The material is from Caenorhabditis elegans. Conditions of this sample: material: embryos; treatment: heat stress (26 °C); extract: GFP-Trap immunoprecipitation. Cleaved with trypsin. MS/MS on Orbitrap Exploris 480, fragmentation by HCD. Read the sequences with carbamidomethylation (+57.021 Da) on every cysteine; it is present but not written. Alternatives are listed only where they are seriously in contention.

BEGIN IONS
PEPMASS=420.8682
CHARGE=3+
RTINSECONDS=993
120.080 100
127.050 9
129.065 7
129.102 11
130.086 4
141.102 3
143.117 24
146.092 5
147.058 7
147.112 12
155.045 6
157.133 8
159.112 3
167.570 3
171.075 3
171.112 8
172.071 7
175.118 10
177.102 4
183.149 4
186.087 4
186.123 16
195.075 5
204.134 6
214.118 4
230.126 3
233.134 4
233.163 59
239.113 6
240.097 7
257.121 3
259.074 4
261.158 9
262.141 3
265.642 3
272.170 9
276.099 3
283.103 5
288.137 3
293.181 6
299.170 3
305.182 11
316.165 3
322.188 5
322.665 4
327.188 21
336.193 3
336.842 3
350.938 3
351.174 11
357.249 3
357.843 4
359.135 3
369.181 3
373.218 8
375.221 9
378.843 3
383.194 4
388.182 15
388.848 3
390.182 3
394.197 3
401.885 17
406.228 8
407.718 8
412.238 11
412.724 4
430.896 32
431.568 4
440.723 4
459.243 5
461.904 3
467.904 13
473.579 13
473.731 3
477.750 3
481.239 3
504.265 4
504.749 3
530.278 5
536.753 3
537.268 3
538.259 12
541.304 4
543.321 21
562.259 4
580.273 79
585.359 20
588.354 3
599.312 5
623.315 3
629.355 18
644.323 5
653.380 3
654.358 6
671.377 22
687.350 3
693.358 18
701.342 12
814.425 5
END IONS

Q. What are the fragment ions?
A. y1 (175.118) | y2 (322.188) | y3 (459.243) | y3^2 (230.126) | y4 (530.278) | y4^2 (265.642) | y5 (644.323) | y5^2 (322.665) | y6 (701.342) | y6^2 (351.174) | y7 (814.425) | y7^2 (407.718) | y8^2 (481.239) | b2 (172.071) | y9-NH3^2 (536.753) | b2-NH3 (155.045) | b3-NH3 (283.103) | imm. F (120.080)

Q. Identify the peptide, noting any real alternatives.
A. GNQM[Oxidation]LGNAHFR
Certainty: 99%

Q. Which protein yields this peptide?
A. Large ribosomal subunit protein eL13 (rpl-13, P91128), residues 5 to 15.

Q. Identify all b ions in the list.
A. b2.

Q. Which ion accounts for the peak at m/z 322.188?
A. The peak at m/z 322.188 is y2: the last 2 residues (FR), charge 1+.

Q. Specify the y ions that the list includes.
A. y1, y2, y3, y4, y5, y6, y7 and y8.